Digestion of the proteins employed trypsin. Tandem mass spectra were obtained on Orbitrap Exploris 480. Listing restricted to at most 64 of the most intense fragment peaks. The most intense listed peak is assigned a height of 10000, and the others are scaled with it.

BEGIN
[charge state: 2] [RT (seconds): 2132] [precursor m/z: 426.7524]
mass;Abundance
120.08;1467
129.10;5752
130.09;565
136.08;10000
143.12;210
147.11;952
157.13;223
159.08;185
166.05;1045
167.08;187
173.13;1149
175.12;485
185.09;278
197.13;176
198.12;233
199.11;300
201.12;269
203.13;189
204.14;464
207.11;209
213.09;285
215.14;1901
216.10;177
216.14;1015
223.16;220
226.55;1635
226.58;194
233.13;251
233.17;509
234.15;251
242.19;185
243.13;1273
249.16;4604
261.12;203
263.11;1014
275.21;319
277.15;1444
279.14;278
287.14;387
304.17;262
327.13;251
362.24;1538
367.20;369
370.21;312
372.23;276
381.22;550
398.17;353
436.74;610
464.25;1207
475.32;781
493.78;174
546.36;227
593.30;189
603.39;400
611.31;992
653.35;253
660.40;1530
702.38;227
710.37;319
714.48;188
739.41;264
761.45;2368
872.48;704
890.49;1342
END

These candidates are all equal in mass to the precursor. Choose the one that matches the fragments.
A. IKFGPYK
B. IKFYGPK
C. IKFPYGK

C, sequence IKFPYGK.

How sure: 0.99
Explained peaks: 147.11 is y1 +K; 204.14 is y2 +G; 367.20 is y3 +Y; 464.25 is y4 +P; 611.31 is y5 +F; 739.41 is y6 +K; 370.21 is y6^2; 242.19 is b2 +IK; 129.10 is y1-18; 130.09 is y1-17; 372.23 is b3-17; 120.08 is immonium F; 136.08 is immonium Y
Another precursor seems to contribute: LYLETGGAISKK/3 at m/z 427.25, with 275.21 is y2; 277.15 is b2; 362.24 is y3; 475.32 is y4; 546.36 is y5; 603.39 is y6; 660.40 is y7; 761.45 is y8; 890.49 is y9